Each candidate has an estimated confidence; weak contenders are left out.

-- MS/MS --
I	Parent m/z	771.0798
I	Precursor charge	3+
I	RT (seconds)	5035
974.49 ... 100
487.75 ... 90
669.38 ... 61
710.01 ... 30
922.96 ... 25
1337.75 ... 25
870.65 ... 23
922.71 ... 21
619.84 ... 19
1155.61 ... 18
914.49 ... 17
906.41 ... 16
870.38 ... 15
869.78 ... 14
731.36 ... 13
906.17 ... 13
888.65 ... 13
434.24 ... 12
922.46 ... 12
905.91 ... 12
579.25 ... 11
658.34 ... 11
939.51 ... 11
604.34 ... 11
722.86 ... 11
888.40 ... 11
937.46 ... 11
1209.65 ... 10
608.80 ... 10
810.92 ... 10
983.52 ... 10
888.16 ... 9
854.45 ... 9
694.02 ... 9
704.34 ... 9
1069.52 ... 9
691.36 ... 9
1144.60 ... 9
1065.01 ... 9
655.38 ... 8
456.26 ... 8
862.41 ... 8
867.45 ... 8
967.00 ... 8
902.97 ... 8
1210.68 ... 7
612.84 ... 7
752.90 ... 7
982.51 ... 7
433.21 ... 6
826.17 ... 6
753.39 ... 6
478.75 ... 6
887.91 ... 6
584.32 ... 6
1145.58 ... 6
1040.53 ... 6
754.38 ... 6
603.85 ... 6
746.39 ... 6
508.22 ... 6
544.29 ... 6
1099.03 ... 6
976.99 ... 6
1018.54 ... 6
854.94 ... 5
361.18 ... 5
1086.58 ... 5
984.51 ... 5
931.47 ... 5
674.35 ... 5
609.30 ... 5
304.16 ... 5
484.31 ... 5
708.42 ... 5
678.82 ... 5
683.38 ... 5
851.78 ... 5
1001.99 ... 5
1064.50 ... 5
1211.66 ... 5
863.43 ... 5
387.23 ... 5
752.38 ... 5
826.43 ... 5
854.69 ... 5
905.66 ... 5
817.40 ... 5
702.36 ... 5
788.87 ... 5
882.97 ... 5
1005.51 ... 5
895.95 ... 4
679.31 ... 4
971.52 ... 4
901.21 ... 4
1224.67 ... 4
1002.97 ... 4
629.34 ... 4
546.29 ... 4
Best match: KAPVDVVVMDIGLPGESGISATR
Chance of being right: 0.90
Other candidates: none
Modified residues: none
Chemical formula: C100H171N27O33S
Matched intensity: 37%
Backbone bonds with an ion: 10 of 22
Residues whose order the peaks leave open: K1-V8, M9-D10, P14-E16, S20-A21, T22-R23
Peak labels: 434.24: y4, 478.75: y10-H2O²⁺, 487.75: y10²⁺, 544.29: y11²⁺, 584.32: b11²⁺, 604.34: y6, 612.84: b12²⁺, 629.34: y13²⁺, 669.38: b13²⁺, 674.35: y7-NH3, 691.36: y7, 752.38: y15²⁺, 810.92: b16²⁺, 854.45: b17²⁺, 882.97: b18²⁺, 939.51: b19²⁺, 974.49: y10, 1018.54: b21²⁺, 1144.60: y12, 1224.67: b12, 1337.75: b13

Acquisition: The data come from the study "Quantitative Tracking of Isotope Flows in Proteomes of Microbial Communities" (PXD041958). The sample: organism: acid mine drainage microbial community; material: biofilm; time: time point 0; setting: laboratory bioreactor, 40 °C, aerobic. The protease used was trypsin. Mass spectrometer LTQ Orbitrap Velos, fragmentation CID.